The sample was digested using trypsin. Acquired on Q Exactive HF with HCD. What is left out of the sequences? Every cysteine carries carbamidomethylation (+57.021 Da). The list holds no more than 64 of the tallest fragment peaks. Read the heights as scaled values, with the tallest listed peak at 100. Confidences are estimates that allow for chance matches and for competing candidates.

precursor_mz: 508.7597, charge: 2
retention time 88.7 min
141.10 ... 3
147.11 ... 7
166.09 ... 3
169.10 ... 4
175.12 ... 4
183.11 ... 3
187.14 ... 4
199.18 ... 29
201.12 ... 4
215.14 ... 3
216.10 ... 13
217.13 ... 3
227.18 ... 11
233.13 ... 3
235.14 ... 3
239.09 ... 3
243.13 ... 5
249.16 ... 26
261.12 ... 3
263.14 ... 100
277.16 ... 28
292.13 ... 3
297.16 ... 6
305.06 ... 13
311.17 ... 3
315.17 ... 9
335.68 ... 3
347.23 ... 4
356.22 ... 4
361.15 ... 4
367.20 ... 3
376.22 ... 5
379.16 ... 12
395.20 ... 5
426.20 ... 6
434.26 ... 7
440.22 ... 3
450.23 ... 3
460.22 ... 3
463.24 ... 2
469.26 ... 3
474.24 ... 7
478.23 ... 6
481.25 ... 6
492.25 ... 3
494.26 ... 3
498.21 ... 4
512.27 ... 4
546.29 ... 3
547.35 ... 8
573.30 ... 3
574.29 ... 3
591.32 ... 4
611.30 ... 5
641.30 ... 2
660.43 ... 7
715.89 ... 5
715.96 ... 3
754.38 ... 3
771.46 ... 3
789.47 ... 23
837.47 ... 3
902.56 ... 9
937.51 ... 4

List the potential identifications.
IYVSQYPF (firm)

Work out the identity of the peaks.
y2 263.14, b2 277.16, a2 249.16, SQY internal 379.16, VSQ internal 315.17, YVSQ internal 478.23, VSQ-H2O internal 297.16, y3 426.20, b3 376.22, b5 591.32, SQY-H2O internal 361.15, b5-H2O 573.30, b5-NH3 574.29, y1 166.09, b6 754.38, y5 641.30
Looks chimeric with: ILEIISSLK (2+), giving y1 147.11, b2 227.18, y3 347.23, b3 356.22, y4 434.26, y5 547.35, y6 660.43, y7 789.47, y8 902.56